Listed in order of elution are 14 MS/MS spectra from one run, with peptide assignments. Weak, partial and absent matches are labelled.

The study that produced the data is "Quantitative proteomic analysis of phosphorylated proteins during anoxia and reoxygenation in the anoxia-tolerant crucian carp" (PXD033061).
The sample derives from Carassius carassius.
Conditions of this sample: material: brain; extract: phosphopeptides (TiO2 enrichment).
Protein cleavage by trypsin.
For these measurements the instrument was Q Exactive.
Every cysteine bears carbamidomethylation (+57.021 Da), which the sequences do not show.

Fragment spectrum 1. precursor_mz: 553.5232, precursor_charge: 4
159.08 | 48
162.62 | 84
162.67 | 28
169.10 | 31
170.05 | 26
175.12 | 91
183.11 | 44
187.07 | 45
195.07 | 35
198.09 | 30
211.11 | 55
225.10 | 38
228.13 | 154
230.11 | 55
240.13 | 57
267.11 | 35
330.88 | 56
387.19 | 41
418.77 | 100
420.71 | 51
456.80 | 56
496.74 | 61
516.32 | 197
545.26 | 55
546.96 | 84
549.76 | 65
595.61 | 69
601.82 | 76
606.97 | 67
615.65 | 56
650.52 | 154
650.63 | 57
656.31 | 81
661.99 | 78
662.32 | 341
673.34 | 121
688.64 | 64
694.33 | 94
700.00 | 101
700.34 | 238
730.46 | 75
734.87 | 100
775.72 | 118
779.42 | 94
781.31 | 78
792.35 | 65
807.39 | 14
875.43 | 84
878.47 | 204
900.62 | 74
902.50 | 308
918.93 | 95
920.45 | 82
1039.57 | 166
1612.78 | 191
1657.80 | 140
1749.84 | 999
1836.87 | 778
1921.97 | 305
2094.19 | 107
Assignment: LNFSHGSHEYHGDTIKNVR (prob. 99%)
Fragment annotation: 175.12 y1, 211.11 b2-17, 225.10 internal SH, 228.13 b2, 267.11 internal HE, 387.19 internal GDTI, 496.74 y17(4+), 516.32 y4, 601.82 y10(2+), 656.31 b6, 661.99 y17(3+), 700.00 y18(3+), 700.34 y18(3+) 13C, 730.46 y6, 734.87 y12(2+), 875.43 y15(2+), 902.50 y8, 918.93 y16(2+), 1039.57 y9, 1612.78 y14, 1749.84 y15, 1836.87 y16

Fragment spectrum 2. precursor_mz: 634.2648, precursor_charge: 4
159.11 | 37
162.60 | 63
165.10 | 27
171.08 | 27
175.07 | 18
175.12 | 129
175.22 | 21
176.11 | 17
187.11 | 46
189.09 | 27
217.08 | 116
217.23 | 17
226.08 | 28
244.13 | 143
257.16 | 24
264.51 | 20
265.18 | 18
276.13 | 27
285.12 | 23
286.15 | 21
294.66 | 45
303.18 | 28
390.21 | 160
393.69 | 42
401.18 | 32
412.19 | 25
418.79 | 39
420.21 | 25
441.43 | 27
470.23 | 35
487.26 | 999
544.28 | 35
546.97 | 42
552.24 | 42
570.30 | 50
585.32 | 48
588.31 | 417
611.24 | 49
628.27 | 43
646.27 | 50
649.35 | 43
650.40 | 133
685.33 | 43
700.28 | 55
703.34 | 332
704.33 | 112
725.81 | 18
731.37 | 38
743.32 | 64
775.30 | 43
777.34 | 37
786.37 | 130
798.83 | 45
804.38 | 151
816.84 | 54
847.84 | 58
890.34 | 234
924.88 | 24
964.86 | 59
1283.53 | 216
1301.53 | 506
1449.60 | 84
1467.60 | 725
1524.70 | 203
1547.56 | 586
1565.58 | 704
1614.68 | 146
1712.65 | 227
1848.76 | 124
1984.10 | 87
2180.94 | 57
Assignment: ERDSGTEDGRES(ph)PSFTDTPSQR (prob. 80%) / ERDSGTEDGRESPS(ph)FTDTPSQR (prob. 15%)
The site of the modification is ambiguous.
Fragment annotation for the leading candidate: 175.12 y1, 189.09 internal TD-28, 217.08 internal TD, 244.13 y4(2+), 286.15 b2, 294.66 y5(2+), 303.18 y2, 390.21 y3, 393.69 y7-18(2+), 401.18 b3, 470.23 y4-17, 487.26 y4, 552.24 b10(2+), 570.30 y5-18, 588.31 y5, 611.24 b16(3+), 628.27 b6-18, 646.27 b6, 685.33 y6-18, 703.34 y6, 743.32 b14-98(2+), 786.37 y7-18, 804.38 y7, 816.84 b15-98(2+), 890.34 b8, 924.88 b17-98(2+), 964.86 b17-18(2+), 1301.53 b12-98, 1565.58 b14-18, 1712.65 b15-18, 1848.76 b17-98

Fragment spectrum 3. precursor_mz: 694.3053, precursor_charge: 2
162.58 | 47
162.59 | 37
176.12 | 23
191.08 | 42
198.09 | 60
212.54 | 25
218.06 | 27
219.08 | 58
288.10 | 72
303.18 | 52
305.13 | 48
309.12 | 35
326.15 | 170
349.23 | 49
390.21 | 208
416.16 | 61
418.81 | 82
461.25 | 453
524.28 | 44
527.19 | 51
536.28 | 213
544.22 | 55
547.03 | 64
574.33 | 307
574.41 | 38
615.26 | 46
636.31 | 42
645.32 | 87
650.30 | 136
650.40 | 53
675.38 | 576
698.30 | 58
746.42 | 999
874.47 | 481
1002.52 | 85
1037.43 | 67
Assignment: SMS(ph)QQATIASQR (prob. 98%)
Fragment annotation: 191.08 a2, 219.08 b2, 288.10 b3-98, 303.18 y2, 390.21 y3, 416.16 b4-98, 461.25 y4, 536.28 y10-98(2+), 544.22 b5-98, 574.33 y5, 615.26 b6-98, 645.32 precursor-98(2+), 675.38 y6, 746.42 y7, 874.47 y8, 1002.52 y9

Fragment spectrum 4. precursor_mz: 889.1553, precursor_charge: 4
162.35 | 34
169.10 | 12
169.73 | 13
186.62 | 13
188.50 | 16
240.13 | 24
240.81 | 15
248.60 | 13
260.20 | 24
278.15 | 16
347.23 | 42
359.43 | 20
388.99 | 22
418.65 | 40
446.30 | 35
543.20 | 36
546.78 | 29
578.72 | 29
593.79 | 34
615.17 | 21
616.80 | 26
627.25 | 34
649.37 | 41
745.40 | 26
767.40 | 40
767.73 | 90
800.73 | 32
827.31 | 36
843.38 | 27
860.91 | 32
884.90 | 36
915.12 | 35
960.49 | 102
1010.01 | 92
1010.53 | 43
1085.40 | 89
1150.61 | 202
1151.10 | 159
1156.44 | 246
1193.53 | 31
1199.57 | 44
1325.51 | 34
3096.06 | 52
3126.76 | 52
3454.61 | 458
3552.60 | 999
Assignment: DACTHQNEEAPALSQKEDITEKSQS(ph)TEVSIK (prob. 60%) / DACTHQNEEAPALSQKEDITEKSQST(ph)EVSIK (prob. 25%) / something unlisted (prob. 15%)
The site of the modification is ambiguous.
Fragment annotation for the leading candidate: 240.13 internal APA, 260.20 y2, 347.23 y3, 446.30 y4, 543.20 b9(2+), 578.72 b10(2+), 593.79 y10(2+), 627.25 b11(2+), 745.40 y7-98, 827.31 b7, 843.38 y7, 884.90 precursor-17(4+), 960.49 y9-98, 1010.01 y18-98(2+), 1085.40 b9, 1150.61 y21-98(2+), 1156.44 b10, 1199.57 y21(2+)

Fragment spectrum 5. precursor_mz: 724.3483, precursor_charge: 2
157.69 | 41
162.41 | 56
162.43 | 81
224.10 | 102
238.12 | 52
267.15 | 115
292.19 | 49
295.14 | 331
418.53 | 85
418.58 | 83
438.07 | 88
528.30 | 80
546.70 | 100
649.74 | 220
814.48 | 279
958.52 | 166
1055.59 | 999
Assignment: GPS(ph)APGSPATSIVAR (prob. 90%)
Fragment annotation: 224.10 b3-98, 295.14 b4-98, 528.30 y11(2+), 814.48 y8, 958.52 y10, 1055.59 y11

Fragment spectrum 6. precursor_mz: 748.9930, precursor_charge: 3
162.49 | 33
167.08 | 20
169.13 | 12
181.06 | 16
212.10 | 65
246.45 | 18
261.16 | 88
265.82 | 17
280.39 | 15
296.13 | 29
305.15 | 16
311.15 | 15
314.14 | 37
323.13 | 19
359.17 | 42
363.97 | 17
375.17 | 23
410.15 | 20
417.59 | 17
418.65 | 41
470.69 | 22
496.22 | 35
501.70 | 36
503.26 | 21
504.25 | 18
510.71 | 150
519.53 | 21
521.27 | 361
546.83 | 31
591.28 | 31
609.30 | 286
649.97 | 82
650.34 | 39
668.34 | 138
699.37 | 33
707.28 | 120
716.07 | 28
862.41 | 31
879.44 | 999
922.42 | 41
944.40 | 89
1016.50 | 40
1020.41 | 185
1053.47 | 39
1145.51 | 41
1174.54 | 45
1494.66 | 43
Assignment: TSTHS(ph)LPTDMSQPNFPYNK (prob. 45%) / TS(ph)THSLPTDMSQPNFPYNK (prob. 25%) / T(ph)STHSLPTDMSQPNFPYNK (prob. 15%) / TST(ph)HSLPTDMSQPNFPYNK (prob. 15%)
The site of the modification is ambiguous.
Fragment annotation for the leading candidate: 212.10 internal PN, 261.16 y2, 296.13 internal PTD-18, 305.15 b6-98(2+), 314.14 internal PTD, 359.17 internal PNF, 375.17 internal PYN, 496.22 b5-98, 501.70 b9-18(2+), 503.26 y4-18, 504.25 y8(2+), 510.71 b9(2+), 521.27 y4, 609.30 b6-98, 668.34 y5, 707.28 b6, 862.41 y7-17, 879.44 y7, 922.42 b9-98, 1020.41 b9, 1053.47 b10-98

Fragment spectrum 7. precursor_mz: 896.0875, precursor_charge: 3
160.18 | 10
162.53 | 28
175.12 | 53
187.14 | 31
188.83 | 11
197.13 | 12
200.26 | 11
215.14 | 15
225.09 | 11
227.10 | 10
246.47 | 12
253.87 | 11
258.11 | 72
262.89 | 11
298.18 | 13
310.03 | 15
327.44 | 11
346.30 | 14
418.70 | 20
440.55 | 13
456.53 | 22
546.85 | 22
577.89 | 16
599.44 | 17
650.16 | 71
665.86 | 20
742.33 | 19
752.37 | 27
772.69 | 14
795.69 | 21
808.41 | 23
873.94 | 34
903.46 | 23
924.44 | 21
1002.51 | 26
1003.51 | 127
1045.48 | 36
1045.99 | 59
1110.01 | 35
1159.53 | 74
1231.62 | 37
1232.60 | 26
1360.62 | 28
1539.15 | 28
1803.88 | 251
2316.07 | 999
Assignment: GAELPEGNDGMLGDNFRPTQPLSDR (prob. 90%)
Fragment annotation: 175.12 y1, 227.10 internal PE, 258.11 b3, 298.18 internal PLS, 808.41 y14(2+), 873.94 y15(2+), 1045.48 y19(2+), 1110.01 y20(2+), 1803.88 y16, 2316.07 y21

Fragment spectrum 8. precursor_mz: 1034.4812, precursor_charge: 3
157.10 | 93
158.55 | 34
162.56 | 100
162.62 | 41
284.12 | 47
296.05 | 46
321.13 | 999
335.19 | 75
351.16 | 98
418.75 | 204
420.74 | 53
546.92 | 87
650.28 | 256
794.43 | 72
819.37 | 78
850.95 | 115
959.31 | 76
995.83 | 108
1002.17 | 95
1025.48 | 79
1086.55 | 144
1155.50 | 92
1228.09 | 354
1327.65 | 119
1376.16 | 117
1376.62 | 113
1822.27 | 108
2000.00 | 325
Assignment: S(ph)PPSPTPADTAPAMPEDNRPSTWALVTSK (prob. 35%) / SPPS(ph)PTPADTAPAMPEDNRPSTWALVTSK (prob. 20%) / something unlisted (prob. 45%)
The site of the modification is ambiguous.
Fragment annotation for the leading candidate: 284.12 internal PAD, 335.19 y3, 351.16 b4-98, 850.95 y15(2+), 1086.55 y20(2+), 1228.09 y23(2+), 2000.00 y18

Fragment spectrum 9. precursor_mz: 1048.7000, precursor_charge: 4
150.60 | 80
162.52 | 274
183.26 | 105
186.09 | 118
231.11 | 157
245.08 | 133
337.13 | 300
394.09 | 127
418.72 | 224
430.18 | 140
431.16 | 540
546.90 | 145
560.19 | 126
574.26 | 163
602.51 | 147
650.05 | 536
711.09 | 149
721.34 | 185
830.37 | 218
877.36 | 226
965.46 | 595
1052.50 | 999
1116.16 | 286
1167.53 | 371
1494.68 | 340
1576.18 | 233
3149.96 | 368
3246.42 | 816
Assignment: QFGDEIGTPASTGFEYSSFKDEHS(ph)PVMDSPFSSSGGQAK (prob. 20%) / QFGDEIGT(ph)PASTGFEYSSFKDEHSPVMDSPFSSSGGQAK (prob. 15%) / QFGDEIGTPASTGFEYS(ph)SFKDEHSPVMDSPFSSSGGQAK (prob. 5%) / QFGDEIGTPASTGFEYSS(ph)FKDEHSPVMDSPFSSSGGQAK (prob. 5%) / something unlisted (prob. 55%)
The site of the modification is ambiguous.
Fragment annotation for the leading candidate: 231.11 internal VM, 430.18 b4-18, 431.16 b4-17, 560.19 b5-17, 721.34 y8, 830.37 b8-18, 965.46 y10, 1052.50 y11, 1167.53 y12, 1494.68 y15, 3246.42 y31-98

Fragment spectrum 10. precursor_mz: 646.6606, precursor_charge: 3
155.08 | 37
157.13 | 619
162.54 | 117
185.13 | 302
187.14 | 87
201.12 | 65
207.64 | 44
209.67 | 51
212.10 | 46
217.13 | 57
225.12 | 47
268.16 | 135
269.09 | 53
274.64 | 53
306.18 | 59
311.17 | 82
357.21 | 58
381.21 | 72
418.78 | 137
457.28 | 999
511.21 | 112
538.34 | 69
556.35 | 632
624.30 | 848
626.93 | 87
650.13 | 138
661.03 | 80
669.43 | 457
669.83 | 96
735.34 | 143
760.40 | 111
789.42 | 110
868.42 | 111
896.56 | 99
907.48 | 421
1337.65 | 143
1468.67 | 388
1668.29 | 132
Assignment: AIATLMSDEVFHEIAYK (prob. 90%)
Fragment annotation: 157.13 a2, 185.13 b2, 357.21 b4, 381.21 y3, 760.40 y6, 868.42 y15-18(2+), 907.48 y7, 1468.67 y12

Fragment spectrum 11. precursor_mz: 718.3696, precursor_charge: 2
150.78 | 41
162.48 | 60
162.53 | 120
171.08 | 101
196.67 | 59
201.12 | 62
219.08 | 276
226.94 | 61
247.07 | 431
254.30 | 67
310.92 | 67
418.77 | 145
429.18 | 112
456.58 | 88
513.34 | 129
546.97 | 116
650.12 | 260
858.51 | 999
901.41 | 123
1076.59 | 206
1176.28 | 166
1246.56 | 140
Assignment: DMISMPTFPAVVK (prob. 90%)
Fragment annotation: 201.12 internal IS, 219.08 a2, 247.07 b2, 429.18 b4-18, 513.34 y5, 858.51 y8, 1076.59 y10

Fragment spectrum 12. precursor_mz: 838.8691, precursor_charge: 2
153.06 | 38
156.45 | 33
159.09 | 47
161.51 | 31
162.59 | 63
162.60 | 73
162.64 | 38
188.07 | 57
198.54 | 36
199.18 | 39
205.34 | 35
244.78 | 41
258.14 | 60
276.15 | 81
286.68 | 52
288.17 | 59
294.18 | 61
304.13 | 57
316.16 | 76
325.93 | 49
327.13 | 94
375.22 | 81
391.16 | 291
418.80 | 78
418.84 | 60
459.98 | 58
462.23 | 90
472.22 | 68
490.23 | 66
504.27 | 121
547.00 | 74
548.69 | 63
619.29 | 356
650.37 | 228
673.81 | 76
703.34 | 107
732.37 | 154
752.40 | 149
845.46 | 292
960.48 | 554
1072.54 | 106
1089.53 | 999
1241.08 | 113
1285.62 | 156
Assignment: SSFS(ph)VEDLLDEVEK (prob. 45%) / SS(ph)FSVEDLLDEVEK (prob. 35%) / S(ph)SFSVEDLLDEVEK (prob. 20%)
The site of the modification is ambiguous.
Fragment annotation for the leading candidate: 258.14 y2-18, 276.15 y2, 304.13 b3-18, 375.22 y3, 391.16 b4-98, 490.23 b5-98, 504.27 y4, 619.29 y5, 732.37 y6, 845.46 y7, 960.48 y8, 1089.53 y9

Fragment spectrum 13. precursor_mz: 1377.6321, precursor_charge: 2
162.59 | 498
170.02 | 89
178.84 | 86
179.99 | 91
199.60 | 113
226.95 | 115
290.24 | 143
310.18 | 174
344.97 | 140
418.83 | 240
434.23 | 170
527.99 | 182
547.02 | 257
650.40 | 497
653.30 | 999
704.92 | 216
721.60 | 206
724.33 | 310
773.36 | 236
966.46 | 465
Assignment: ELSNEHVTES(ph)VADLLALEAPMDYK (prob. 30%) / ELS(ph)NEHVTESVADLLALEAPMDYK (prob. 25%) / ELSNEHVT(ph)ESVADLLALEAPMDYK (prob. 10%) / something unlisted (prob. 35%)
The site of the modification is ambiguous.
Fragment annotation for the leading candidate: 310.18 y2, 653.30 y5, 724.33 y6, 966.46 y8

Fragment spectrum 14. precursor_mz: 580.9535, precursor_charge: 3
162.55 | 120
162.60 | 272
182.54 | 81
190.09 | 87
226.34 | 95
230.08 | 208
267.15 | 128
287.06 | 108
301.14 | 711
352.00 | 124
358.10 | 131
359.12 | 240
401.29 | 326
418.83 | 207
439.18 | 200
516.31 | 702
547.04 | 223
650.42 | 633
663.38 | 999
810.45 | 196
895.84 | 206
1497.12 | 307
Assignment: NDEVSSLDAFFDLIR (prob. 90%)
Fragment annotation: 230.08 b2, 359.12 b3, 401.29 y3, 516.31 y4, 663.38 y5, 810.45 y6